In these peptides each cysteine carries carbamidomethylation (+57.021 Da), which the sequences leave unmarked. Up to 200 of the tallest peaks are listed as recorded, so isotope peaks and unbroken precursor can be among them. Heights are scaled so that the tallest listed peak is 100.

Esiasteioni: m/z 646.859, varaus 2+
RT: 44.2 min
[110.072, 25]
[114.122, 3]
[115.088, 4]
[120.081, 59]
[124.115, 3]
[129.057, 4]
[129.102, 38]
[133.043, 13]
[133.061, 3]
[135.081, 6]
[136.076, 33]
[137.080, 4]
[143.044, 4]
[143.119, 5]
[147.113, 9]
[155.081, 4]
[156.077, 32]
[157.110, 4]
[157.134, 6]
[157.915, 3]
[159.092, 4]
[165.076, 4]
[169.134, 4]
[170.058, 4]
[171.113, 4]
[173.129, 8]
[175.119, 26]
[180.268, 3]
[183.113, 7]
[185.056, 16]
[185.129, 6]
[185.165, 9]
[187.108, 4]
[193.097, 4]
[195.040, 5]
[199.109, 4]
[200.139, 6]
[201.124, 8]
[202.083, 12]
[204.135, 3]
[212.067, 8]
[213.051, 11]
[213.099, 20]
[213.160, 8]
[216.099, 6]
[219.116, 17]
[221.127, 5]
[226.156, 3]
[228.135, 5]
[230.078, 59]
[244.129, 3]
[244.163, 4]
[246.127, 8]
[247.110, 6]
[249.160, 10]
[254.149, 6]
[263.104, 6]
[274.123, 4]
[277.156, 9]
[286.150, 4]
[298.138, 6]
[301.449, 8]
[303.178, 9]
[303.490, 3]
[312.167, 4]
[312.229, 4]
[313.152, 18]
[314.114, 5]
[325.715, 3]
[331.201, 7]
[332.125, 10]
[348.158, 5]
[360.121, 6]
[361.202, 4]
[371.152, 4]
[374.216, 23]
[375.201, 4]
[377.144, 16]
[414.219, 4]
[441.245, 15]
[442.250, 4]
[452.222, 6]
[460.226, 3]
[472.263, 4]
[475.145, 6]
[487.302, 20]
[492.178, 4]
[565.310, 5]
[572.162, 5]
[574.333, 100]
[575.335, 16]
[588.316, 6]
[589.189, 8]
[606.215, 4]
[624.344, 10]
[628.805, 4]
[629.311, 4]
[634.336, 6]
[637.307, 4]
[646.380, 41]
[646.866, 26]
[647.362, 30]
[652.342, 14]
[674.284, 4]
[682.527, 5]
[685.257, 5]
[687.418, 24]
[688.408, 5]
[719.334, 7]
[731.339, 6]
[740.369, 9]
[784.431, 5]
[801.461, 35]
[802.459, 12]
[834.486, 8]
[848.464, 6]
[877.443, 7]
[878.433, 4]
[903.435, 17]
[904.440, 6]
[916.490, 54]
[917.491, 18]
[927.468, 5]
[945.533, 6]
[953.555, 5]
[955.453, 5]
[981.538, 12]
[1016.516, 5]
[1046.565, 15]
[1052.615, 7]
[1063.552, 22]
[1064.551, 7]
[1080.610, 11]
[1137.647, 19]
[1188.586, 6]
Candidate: RGIPAEPLFVGH (45%)
Observed mass: 1291.703 Da
Fragment ions: 110.072: imm(H), 120.081: imm(F), 156.077: y1, 213.099: y2, 312.167: y3, 361.202: b7^2, 624.344: b6, 834.486: b8, 953.555: a9, 981.538: b9, 1080.610: b10, 1137.647: b11

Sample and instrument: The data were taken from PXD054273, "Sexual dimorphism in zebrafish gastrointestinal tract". Biological source: Danio rerio. Experimental condition: material: gastrointestinal tract. The digestion used trypsin. Mass spectrometer: Q Exactive HF. Fragmentation method: HCD.